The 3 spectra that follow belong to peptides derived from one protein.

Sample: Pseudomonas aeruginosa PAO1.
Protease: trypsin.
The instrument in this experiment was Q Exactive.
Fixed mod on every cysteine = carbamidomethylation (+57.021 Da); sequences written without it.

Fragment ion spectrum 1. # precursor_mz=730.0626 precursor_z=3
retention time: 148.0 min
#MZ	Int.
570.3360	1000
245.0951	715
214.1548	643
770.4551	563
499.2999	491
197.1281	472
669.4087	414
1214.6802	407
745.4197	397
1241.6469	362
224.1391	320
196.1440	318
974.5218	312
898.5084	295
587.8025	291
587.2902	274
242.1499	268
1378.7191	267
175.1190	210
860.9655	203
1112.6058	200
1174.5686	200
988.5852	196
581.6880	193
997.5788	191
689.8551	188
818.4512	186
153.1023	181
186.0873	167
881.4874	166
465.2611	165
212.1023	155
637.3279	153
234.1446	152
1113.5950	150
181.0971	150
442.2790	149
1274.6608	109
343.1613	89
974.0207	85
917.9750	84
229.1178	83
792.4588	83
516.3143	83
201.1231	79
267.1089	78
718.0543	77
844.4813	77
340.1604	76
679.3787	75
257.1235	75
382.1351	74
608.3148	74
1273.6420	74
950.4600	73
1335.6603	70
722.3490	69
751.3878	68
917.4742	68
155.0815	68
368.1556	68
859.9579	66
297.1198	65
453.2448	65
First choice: QLLDGGLLHEDVQTVAGPGLR - high
Assigned peaks:
155.0815,GP internal
175.1190,y1
201.1231,TV internal
212.1023,GPG internal
214.1548,a2
224.1391,b2-H2O
229.1178,LD internal
242.1499,b2
267.1089,HE internal
343.1613,DVQ internal
382.1351,HED internal
442.2790,y4
465.2611,b9-H2O 2+
499.2999,y5
570.3360,y6
587.2902,b11-H2O 2+
637.3279,b12-NH3 2+
669.4087,y7
679.3787,b7-H2O
689.8551,y13 2+
751.3878,b14-H2O 2+
770.4551,y8
792.4588,b8-H2O
859.9579,y17 2+
881.4874,y9-NH3
898.5084,y9
917.4742,y18 2+
917.9750,y18 2+ M+1
974.0207,y19 2+
997.5788,y10
1112.6058,y11
1174.5686,b11-NH3
1241.6469,y12
1273.6420,b12-NH3
1378.7191,y13

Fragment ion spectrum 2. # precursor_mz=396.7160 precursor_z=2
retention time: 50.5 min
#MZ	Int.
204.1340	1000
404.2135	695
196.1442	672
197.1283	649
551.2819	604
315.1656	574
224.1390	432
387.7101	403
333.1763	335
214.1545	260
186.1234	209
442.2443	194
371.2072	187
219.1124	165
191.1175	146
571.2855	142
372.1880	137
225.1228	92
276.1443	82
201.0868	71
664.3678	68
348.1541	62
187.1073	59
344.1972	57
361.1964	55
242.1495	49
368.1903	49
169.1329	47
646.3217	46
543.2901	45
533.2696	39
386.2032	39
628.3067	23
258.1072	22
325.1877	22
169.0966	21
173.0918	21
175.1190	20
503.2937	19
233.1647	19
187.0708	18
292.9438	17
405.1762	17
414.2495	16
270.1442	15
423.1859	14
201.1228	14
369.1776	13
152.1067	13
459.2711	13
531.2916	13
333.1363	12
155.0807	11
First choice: QLFAEGK - high
Assigned peaks:
173.0918,AE-CO internal
186.1234,y2-H2O
187.0708,EG internal
187.1073,y2-NH3
191.1175,FA-CO internal
201.0868,AE internal
204.1340,y2
214.1545,a2
219.1124,FA internal
224.1390,b2-H2O
225.1228,b2-NH3
242.1495,b2
258.1072,AEG internal
276.1443,y5 2+
315.1656,y3-H2O
333.1763,y3
348.1541,FAE internal
371.2072,b3-H2O
372.1880,b3-NH3
386.2032,y4-H2O
387.7101,precursor-H2O 2+
404.2135,y4
405.1762,FAEG internal
442.2443,b4-H2O
533.2696,y5-H2O
551.2819,y5
571.2855,b5-H2O
628.3067,b6-H2O
646.3217,b6
664.3678,y6

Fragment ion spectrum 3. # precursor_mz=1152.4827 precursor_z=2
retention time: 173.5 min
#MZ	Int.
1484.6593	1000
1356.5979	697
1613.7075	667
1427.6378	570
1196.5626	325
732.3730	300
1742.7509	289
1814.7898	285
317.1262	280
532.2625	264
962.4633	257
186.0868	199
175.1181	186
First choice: NAMSSAEEGACSFTESLNGWR - high
Assigned peaks:
175.1181,y1
186.0868,b2
317.1262,b3
532.2625,y4
732.3730,y6
962.4633,y8
1196.5626,y10
1356.5979,y11
1427.6378,y12
1484.6593,y13
1613.7075,y14
1742.7509,y15

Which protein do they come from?
Phosphogluconate dehydratase (edd, P31961).

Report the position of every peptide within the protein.
QLFAEGK (195-201), QLLDGGLLHEDVQTVAGPGLR (359-379), NAMSSAEEGACSFTESLNGWR (588-608).

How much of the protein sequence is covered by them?
covered=49; length=608 residues; coverage=8%